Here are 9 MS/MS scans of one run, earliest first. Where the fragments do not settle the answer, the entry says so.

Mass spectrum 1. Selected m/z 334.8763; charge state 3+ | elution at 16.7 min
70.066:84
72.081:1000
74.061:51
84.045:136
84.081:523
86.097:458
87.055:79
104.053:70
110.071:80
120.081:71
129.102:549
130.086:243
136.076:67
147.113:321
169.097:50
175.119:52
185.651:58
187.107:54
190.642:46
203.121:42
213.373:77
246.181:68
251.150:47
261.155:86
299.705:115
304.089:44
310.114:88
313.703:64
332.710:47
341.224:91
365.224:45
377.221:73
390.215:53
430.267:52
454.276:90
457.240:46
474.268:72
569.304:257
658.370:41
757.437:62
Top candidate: RKLEVMVK
Conf.: probable, 90%
Peak assignments: 147.113 y_1; 74.061 y_1++; 246.181 y_2; 377.221 y_3; 313.703 b_5++; 757.437 b_6; 129.102 y_1-H2O; 130.086 y_1-NH3; 190.642 b_3-H2O++; 72.081 imm V; 84.045 imm E-H2O; 84.081 imm K-NH3; 86.097 imm L/I; 104.053 imm M

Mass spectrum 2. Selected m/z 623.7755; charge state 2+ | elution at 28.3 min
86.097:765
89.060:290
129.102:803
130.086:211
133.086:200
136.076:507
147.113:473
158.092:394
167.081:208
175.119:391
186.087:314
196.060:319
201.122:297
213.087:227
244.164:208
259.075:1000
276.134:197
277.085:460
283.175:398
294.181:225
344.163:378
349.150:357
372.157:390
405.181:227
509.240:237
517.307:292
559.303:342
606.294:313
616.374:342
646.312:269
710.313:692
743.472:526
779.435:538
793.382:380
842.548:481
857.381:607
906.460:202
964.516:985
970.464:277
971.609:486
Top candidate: EM(+15.99)IFSSNM(+15.99)AGK
Conf.: probable, 90%
Peak assignments: 147.113 y_1; 710.313 y_7; 857.381 y_8; 970.464 y_9; 277.085 b_2; 129.102 y_1-H2O; 130.086 y_1-NH3; 405.181 y_4-NH3; 646.312 y_7-CH4SO; 793.382 y_8-CH4SO; 213.087 b_2-CH4SO; 259.075 b_2-H2O; 372.157 b_3-H2O; 86.097 imm L/I

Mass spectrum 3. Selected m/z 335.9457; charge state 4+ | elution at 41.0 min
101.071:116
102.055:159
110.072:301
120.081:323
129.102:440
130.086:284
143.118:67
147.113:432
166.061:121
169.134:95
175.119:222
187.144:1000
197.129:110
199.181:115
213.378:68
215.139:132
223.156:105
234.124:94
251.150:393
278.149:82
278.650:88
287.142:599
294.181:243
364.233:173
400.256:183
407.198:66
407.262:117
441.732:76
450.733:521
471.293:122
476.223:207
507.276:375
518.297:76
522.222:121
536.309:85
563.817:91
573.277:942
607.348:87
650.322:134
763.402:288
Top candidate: ITLLHLKDMEK
Conf.: confident, 99%
Peak assignments: 147.113 y_1; 407.198 y_3; 522.222 y_4; 650.322 y_5; 763.402 y_6; 450.733 y_7++; 507.276 y_8++; 563.817 y_9++; 215.139 b_2; 129.102 y_1-H2O; 130.086 y_1-NH3; 441.732 y_7-H2O++; 197.129 b_2-H2O; 187.144 a_2; 223.156 internal-LH-CO; 251.150 internal-LH; 364.233 internal-LLH; 102.055 imm E; 110.072 imm H
Probably co-isolated: KSALAEIFK, charge 3, m/z 336.20; its peaks: 294.181 y_2; 400.256 b_4; 407.262 y_3; 471.293 b_5; 536.309 y_4; 607.348 y_5

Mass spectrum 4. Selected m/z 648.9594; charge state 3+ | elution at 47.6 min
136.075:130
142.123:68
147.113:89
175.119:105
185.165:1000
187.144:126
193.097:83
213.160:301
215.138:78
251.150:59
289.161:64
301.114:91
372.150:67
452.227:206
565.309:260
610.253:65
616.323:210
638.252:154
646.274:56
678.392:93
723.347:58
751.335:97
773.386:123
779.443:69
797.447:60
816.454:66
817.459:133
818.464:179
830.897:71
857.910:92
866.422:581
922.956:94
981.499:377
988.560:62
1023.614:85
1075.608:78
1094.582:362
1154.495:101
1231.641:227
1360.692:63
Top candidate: LTYEFHSDDNTFDNVK
Conf.: probable, 90%
Peak assignments: 147.113 y_1; 1154.495 y_10; 646.274 y_11++; 215.138 b_2; 187.144 a_2; 136.075 imm Y

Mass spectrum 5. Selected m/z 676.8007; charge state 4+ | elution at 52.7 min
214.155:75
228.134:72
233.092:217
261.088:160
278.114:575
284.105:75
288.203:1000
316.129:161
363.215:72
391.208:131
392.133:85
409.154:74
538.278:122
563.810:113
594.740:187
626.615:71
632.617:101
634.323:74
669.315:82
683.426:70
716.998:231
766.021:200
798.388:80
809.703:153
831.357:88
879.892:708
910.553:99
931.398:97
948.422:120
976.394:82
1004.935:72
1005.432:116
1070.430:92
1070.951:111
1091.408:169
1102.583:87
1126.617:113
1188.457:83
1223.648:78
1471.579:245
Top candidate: YNMFGPVHPWNNENDNTRDDLR
Conf.: probable, 90%
Peak assignments: 288.203 y_2; 879.892 y_14++; 948.422 y_15++; 632.617 y_15+++; 716.998 y_18+++; 766.021 y_19+++; 809.703 y_20+++; 278.114 b_2; 409.154 b_3; 261.088 b_2-NH3; 391.208 internal-GPVH

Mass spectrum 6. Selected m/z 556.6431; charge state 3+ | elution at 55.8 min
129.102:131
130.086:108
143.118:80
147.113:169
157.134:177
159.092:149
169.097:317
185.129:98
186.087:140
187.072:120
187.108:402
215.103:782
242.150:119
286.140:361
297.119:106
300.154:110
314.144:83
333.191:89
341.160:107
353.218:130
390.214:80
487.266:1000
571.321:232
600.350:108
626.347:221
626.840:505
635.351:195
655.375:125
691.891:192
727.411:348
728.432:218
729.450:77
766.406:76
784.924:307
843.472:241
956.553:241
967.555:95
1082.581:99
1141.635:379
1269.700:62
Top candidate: VDALQGQIDKLPGWK
Conf.: confident, 99%
Peak assignments: 147.113 y_1; 333.191 y_2; 390.214 y_3; 487.266 y_4; 600.350 y_5; 843.472 y_7; 956.553 y_8; 1141.635 y_10; 571.321 y_10++; 1269.700 y_11; 635.351 y_11++; 691.891 y_12++; 727.411 y_13++; 784.924 y_14++; 215.103 b_2; 286.140 b_3; 129.102 y_1-H2O; 130.086 y_1-NH3; 626.347 y_11-H2O++; 626.840 y_11-NH3++; 187.108 a_2; 157.134 internal-AL-CO; 185.129 internal-AL; 186.087 internal-QG; 187.072 internal-DA; 242.150 internal-LQ; 300.154 internal-DAL; 314.144 internal-QGQ; 341.160 internal-PGW; 159.092 imm W

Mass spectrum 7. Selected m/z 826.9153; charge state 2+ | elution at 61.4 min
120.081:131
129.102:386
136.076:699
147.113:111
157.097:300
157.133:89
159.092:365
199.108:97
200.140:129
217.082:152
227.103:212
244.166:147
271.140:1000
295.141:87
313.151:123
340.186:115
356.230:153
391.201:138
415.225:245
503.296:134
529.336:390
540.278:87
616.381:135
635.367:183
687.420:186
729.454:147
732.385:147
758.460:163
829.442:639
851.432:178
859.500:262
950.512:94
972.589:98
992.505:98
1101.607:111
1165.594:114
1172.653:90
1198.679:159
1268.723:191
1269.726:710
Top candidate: TDVTASQVAEFIM(+15.99)PK
Conf.: probable, 90%
Peak assignments: 147.113 y_1; 244.166 y_2; 391.201 y_3; 851.432 y_7; 1165.594 y_10; 217.082 b_2; 129.102 y_1-H2O; 120.081 imm F
Probably co-isolated: GVNLPNTNISLPALTK, charge 2, m/z 826.47; its peaks: 157.097 b_2; 271.140 b_3; 529.336 y_5; 729.454 y_7; 1268.723 y_12

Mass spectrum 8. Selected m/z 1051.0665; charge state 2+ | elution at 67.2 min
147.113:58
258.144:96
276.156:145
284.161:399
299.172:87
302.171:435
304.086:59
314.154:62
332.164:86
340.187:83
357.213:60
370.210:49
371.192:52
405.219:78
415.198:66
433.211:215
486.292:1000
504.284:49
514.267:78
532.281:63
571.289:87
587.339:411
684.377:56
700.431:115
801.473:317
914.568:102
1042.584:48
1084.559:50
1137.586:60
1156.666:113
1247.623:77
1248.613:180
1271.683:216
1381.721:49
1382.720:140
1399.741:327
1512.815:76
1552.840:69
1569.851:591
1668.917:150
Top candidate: TSLMVGIQDNQITLTPIEK
Conf.: confident, 99%
Peak assignments: 147.113 y_1; 276.156 y_2; 486.292 y_4; 587.339 y_5; 700.431 y_6; 801.473 y_7; 1156.666 y_10; 1271.683 y_11; 1399.741 y_12; 1512.815 y_13; 1569.851 y_14; 1668.917 y_15; 302.171 b_3; 433.211 b_4; 532.281 b_5; 258.144 y_2-H2O; 1381.721 y_12-H2O; 1382.720 y_12-NH3; 284.161 b_3-H2O; 415.198 b_4-H2O; 514.267 b_5-H2O; 571.289 b_6-H2O; 684.377 b_7-H2O; 405.219 a_4; 504.284 a_5; 299.172 internal-GIQ; 314.154 internal-SLM-H2O; 332.164 internal-SLM; 340.187 internal-PIE

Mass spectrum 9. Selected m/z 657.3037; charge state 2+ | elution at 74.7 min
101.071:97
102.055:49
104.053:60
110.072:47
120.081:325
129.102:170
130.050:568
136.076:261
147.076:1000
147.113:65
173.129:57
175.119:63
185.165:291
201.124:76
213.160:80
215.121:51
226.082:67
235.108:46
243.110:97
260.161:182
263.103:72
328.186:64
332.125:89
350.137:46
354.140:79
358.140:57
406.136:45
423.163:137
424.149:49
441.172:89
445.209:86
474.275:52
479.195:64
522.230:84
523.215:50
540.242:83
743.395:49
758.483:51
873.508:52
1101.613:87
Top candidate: ENQSVFDFSIQ
Conf.: possible, 60%
Peak assignments: 147.076 y_1; 260.161 y_2; 130.050 y_1-NH3; 226.082 b_2-H2O; 354.140 b_3-H2O; 441.172 b_4-H2O; 540.242 b_5-H2O; 102.055 a_1; 173.129 internal-SI-CO; 201.124 internal-SI; 235.108 internal-FS; 243.110 internal-NQ; 263.103 internal-FD; 332.125 internal-DFS-H2O; 350.137 internal-DFS; 101.071 imm Q; 120.081 imm F

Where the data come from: The sample was prepared from Maribacter sp. MAR_2009_72. Digestion enzyme: trypsin. Acquisition: HCD on Q Exactive HF.